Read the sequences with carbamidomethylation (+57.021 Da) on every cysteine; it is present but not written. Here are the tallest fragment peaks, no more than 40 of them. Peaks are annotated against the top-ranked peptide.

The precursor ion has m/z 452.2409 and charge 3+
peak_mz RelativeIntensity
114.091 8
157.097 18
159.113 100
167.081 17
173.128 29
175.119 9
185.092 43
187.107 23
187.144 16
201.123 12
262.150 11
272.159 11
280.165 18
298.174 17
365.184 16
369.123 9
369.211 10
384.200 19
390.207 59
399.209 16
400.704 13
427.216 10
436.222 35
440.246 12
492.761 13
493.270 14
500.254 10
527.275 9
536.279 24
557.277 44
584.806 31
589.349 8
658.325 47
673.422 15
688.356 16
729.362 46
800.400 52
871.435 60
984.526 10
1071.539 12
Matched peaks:
- y1, 175.119
- y2, 262.150
- y3, 399.209
- y4, 500.254
- y5, 557.277
- y6, 658.325
- y7, 729.362
- y7^2, 365.184
- y8, 800.400
- y8^2, 400.704
- y9, 871.435
- y9^2, 436.222
- y10, 984.526
- y10^2, 492.761
- y11^2, 536.279
- y12^2, 584.806
- y12^3, 390.207
- b2, 187.107
- y9-18^2, 427.216
- y11-18^2, 527.275
- a2, 159.113
- internal PS-28, 157.097
- internal PS-18, 167.081
- internal SI-28, 173.128
- internal PS, 185.092
- internal SI, 201.123
- internal SIA, 272.159
- internal PSI-18, 280.165
- internal PSI, 298.174
- internal PSIA, 369.211
- internal PSIAA, 440.246
Leading candidate: SVPSIAAATGTHSR
Confidence: 99%
Modifications: none | Monoisotopic mass: 1353.7001 Da | Matched intensity: 87% | From protein: Angiomotin-like protein 1 (AMOTL1, Q8IY63) | Location: 793-806 | Species: Homo sapiens | Measured neutral mass: 1353.701 Da | Stretches of unproven order: S1-V2

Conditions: The origin of the sample is Homo sapiens. Protease: trypsin. The fragmentation method was HCD.